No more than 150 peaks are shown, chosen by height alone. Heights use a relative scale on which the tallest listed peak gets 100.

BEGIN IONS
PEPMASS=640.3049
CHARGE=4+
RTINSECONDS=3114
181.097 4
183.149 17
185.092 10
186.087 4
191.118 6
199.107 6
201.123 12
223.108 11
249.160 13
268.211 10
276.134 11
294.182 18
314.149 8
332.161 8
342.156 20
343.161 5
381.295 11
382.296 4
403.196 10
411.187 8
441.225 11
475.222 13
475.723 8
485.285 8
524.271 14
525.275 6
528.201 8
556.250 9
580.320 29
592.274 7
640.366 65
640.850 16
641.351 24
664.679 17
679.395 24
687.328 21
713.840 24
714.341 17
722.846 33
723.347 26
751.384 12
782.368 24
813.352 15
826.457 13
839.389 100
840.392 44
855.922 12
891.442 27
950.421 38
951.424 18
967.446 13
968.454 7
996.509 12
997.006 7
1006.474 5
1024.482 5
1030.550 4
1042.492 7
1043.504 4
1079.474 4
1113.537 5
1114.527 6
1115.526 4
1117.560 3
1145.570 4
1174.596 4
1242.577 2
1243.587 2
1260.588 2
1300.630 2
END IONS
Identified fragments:
839.389 y8+
840.392 y8+ isotope
950.421 y9-NH3+
722.846 b13++
723.347 b13++ isotope
713.840 b13-H2O++
782.368 y7+
687.328 b12++
342.156 b3+
951.424 y9-NH3+ isotope
294.182 y2+
714.341 b13-H2O++ isotope
813.352 b7+
524.271 y4+
967.446 y9+
475.222 y9-H2O++
276.134 int FQ
441.225 b4+
185.092 int PS
403.196 int PSFA
556.250 b5+
314.149 int PSF-H2O
475.723 y9-H2O++ isotope
332.161 int PSF
968.454 y9+ isotope
1042.492 b9+
525.275 y4+ isotope
199.107 int TP
343.161 int VDQ
1024.482 b9-H2O+
1043.504 b9+ isotope
181.097 int TP-H2O
186.087 int QG
Suggested sequence: FGHVDQEKTPSFAFQGGSNTEFK - very strong
PTMs: none | Mass error: +1.2 ppm | Explained intensity: 57% | Bond coverage: 12 of 22 | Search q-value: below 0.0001 | Protein match: E3 SUMO-protein ligase RanBP2 (Ranbp2, Q9ERU9) | Position in protein: 1696-1718

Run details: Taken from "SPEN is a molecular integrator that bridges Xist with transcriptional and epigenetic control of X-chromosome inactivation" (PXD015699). The sample derives from Mus musculus. Sample conditions: material: nuclear extract; extract: GFP-trap immunoprecipitate. Protease: trypsin. Run on Q Exactive HF-X, fragmented with HCD.